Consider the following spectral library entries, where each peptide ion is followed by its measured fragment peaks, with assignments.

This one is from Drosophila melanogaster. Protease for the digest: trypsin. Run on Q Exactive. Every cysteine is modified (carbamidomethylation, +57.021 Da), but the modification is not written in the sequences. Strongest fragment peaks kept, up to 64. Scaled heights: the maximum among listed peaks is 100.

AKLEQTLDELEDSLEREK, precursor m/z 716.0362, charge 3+
159.091 22
175.119 15
178.052 17
183.112 13 b2-NH3
200.139 66 b2
210.025 100
215.138 22 int. TL
221.128 17
243.134 18 int. LE
245.076 15 int. DE
249.123 17
270.180 18
288.202 12
295.212 20 b3-H2O
313.222 24 b3
341.144 12
358.159 13 int. LDE
381.212 22 y6 2+
432.256 18 y3
438.722 14 y7 2+
442.264 14 b4
559.785 11 y9 2+
561.301 25 y4
624.308 14 y10 2+
660.382 18
667.339 23
674.381 17 y5
692.353 14 y17 3+
748.346 13
759.452 15
761.414 68 y6
788.886 36 y13 2+
835.386 9
843.917 12 y14-H2O 2+
844.407 23 y14-NH3 2+
852.914 14 y14 2+
853.420 59
869.268 15
876.440 81 y7
887.515 16
899.480 27 b8
900.465 15
908.432 16 y15-H2O 2+
917.434 36 y15 2+
950.461 13
964.971 12 y16-H2O 2+
965.990 11
966.499 16
973.980 92 y16 2+
982.346 21
983.337 10
987.476 16 y8-H2O
1000.492 13 b17 2+
1005.480 87 y8
1010.515 16 b9-H2O
1028.526 56 b9
1053.532 24
1118.568 28 y9
1141.605 15 b10
1247.604 23 y10
1362.646 35 y11
1363.621 22
1475.726 15 y12
1576.767 15 y13
Assignment confidence: 99%

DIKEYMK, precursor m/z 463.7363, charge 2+
68.749 2
69.070 1
70.066 1
72.081 2
73.047 3
84.076 2
84.081 39 imm. K-NH3
86.097 32 imm. L/I
88.040 4 a1
91.058 6
104.053 17 imm. M
110.071 1
120.081 2
129.102 79 y1-H2O
130.086 22 y1-NH3
136.076 4 imm. Y
141.102 3
147.113 33 y1
149.045 1
156.102 3
167.056 5
175.119 1
178.053 4
183.113 4
184.097 1
201.123 100 a2
210.026 3
215.121 1
223.063 1
225.043 1
229.118 7 b2
240.134 2 int. KE-H2O
242.186 1 int. IK
251.103 2
258.144 2 int. KE
260.143 1 y2-H2O
267.117 1
278.153 10 y2
293.113 2 int. EY
341.166 11 y5-NH3 2+
342.017 2
349.680 17 y5 2+
359.027 13
360.029 32
361.026 14
382.084 2
400.091 4
406.222 34 y6 2+
411.214 5
421.209 5 int. KEY
430.089 14
431.085 8
440.734 2
441.215 14 y3
454.734 2 precursor-H2O 2+
455.223 5 precursor-NH3 2+
468.247 3 b4-H2O
486.256 6 b4
552.249 11 y4-H2O
570.259 24 y4
649.318 6 b5
680.334 3
698.354 37 y5
780.345 1
Assignment confidence: 99%